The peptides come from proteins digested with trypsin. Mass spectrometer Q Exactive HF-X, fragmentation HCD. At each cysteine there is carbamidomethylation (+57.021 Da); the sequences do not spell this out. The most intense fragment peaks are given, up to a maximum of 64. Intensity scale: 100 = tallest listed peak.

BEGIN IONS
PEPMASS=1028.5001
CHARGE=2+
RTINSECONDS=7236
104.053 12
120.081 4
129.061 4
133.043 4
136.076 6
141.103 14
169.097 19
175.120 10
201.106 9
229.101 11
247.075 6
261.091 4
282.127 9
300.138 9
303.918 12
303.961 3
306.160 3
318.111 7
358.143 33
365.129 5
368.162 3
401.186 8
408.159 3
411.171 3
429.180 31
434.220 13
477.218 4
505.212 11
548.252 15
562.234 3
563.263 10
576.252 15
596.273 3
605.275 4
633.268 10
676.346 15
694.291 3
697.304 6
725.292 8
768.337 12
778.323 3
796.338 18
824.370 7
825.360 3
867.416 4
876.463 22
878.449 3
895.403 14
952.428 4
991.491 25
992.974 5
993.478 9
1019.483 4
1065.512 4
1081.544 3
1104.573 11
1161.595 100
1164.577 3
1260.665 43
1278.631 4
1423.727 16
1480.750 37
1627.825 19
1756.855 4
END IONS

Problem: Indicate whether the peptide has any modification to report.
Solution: No reportable modification.

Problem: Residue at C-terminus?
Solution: Arginine, symbol R.

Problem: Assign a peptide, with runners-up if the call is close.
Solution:
#1 APMEFGYVGIDSILEQMR: 99%

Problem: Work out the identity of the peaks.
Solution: M immonium = 104.053, F immonium = 120.081, Y immonium = 136.076, a2 = 141.103, b2 = 169.097, y1 = 175.120, internal PM-28 = 201.106, internal PM = 229.101, internal ME = 261.091, b3-18 = 282.127, b3 = 300.138, y2 = 306.160, internal PME = 358.143, internal FGY = 368.162, a4 = 401.186, internal MEF = 408.159, b4-18 = 411.171, b4 = 429.180, y3 = 434.220, internal PMEF = 505.212, a5 = 548.252, internal PMEFG = 562.234, y4 = 563.263, b5 = 576.252, a6 = 605.275, b6 = 633.268, y5 = 676.346, a7 = 768.337, b7-18 = 778.323, b7 = 796.338, y7 = 876.463, b8 = 895.403, b9 = 952.428, y8 = 991.491, y17^2 = 992.974, y17^2 iso1 = 993.478, b10 = 1065.512, y9 = 1104.573, y10 = 1161.595, y11 = 1260.665, y12 = 1423.727, y13 = 1480.750, y14 = 1627.825, y15 = 1756.855

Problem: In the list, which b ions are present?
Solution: b2, b3, b4, b5, b6, b7, b8, b9 and b10.

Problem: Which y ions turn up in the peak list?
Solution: y1, y2, y3, y4, y5, y7, y8, y9, y10, y11, y12, y13, y14, y15 and y17.

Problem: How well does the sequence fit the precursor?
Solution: The calculated m/z is 1028.4975, so the error is +2.5 ppm.

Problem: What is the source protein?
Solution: Septin-9 (Septin9, Q80UG5), residues 270 to 287.